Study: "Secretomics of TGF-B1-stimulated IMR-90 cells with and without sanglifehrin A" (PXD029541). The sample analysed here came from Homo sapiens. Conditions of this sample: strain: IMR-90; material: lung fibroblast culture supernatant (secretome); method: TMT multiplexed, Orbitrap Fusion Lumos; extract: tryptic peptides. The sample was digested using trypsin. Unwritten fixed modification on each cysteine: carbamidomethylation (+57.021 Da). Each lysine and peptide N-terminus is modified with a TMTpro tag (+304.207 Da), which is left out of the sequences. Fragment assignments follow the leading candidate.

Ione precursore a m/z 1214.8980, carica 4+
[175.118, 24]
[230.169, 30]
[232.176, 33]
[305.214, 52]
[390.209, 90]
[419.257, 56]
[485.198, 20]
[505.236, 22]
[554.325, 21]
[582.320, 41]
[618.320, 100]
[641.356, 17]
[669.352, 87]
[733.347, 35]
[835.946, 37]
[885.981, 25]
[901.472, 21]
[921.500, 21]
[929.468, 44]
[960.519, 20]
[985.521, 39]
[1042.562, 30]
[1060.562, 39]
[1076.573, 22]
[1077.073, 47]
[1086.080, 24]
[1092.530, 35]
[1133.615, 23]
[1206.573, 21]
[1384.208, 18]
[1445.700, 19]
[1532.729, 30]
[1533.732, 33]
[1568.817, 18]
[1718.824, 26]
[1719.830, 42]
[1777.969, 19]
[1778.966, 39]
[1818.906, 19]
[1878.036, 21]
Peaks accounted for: y1 at 175.118; y3 at 390.209; y4 at 505.236; y5 at 618.320; y6 at 733.347; y9 at 1060.562; y13 at 1777.969; b1 at 419.257; b2 at 582.320; b3 at 669.352; b5 at 929.468; b6 at 1092.530; b7 at 1206.573; b22(2+) at 1568.817; a2 at 554.325; a3 at 641.356; a5 at 901.472; tag ion at 305.214; y13 isotope at 1778.966
Sequences that fit:
#1 NYSPYYNTIDDLKDQIVDLTVGNNKTLLDIDNTR, 0.90
Modified residues: only the fixed ones
Chemical formula: C196[13C]21H346N48[15N]6O70
Monoisotopic mass: 4855.5701 Da
Mass error: -1.5 ppm
Matched intensity: 57%
Cleavages seen: 14 of 33
Species: Homo sapiens